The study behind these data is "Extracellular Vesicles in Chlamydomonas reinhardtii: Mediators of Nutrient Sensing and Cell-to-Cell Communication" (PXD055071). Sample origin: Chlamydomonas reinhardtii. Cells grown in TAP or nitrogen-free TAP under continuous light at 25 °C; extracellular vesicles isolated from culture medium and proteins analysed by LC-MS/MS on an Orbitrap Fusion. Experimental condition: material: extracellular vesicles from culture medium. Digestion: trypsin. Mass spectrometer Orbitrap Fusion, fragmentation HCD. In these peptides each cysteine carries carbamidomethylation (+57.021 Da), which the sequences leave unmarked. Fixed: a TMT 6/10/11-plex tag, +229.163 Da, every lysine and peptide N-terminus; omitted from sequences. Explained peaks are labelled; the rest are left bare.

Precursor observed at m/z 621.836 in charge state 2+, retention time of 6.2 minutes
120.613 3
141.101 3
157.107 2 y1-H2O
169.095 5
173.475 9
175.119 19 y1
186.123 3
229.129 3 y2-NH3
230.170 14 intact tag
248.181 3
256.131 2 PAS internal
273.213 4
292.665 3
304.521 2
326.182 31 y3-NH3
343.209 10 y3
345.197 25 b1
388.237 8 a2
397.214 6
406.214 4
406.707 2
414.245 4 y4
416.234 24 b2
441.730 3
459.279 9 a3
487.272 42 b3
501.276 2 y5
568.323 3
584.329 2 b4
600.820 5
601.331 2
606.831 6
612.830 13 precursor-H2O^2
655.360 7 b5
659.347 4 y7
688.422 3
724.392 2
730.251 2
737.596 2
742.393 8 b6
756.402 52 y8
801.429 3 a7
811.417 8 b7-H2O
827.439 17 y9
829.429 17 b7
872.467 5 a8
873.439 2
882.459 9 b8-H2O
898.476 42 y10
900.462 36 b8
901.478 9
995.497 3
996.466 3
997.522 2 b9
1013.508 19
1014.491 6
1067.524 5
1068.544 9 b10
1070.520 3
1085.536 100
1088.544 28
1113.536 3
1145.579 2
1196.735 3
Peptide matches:
* DAAPASSAPAR: 0.99
Chemical formula: C49[13C]4H88N15[15N]O18
Explained intensity: 62%
Neutral mass: 1241.657 Da
Stretches of unproven order: none